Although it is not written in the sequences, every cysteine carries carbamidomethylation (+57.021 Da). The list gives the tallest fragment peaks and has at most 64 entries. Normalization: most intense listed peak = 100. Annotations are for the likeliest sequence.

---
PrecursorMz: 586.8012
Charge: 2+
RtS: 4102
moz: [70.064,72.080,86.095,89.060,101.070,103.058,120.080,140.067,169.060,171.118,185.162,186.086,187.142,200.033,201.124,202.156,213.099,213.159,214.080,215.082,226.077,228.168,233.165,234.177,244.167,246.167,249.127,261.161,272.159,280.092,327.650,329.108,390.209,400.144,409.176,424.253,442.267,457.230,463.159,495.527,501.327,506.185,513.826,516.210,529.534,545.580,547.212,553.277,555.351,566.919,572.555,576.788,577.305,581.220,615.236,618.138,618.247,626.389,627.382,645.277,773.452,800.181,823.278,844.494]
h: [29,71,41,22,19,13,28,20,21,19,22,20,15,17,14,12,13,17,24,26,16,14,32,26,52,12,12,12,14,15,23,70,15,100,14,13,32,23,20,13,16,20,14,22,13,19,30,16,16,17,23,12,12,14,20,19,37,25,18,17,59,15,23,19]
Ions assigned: y2 = 244.167 | y4 = 442.267 | y5 = 555.351 | y6 = 626.389 | y7 = 773.452 | y8 = 844.494 | b2 = 214.080 | b3 = 329.108 | b4 = 400.144 | b5 = 547.212 | b6 = 618.247 | y4-H2O = 424.253 | a2 = 186.086 | imm(P) = 70.064 | imm(L/I) = 86.095 | imm(F) = 120.080
First choice: [Formyl]-NADAFAIPTPK
Assignment confidence: 0.90
Theoretical neutral mass: 1171.5873 Da
Precursor error: +0.4 ppm
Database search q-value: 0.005
Organism: Haloferax mediterranei
Neutral mass: 1171.588 Da
Order taken from the database: N1-A2, P8-T9, P10-K11

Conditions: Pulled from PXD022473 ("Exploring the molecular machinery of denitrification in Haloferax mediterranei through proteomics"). The specimen is from Haloferax mediterranei ATCC 33500. Recorded for this sample: strain: R-4 (ATCC 33500); material: membrane fraction (detergent micelles); genotype: wild type; treatment: anaerobic with 50 mM nitrate (denitrifying); time: 6 days anaerobic incubation; medium: 20% salt water with 0.5% yeast extract; extract: Triton X-100 solubilised membrane proteins; method: reversed-phase peptide LC, positive ESI QTOF, Auto MS/MS. The protein sample was treated with trypsin for digestion. Ion dissociation was performed by CID.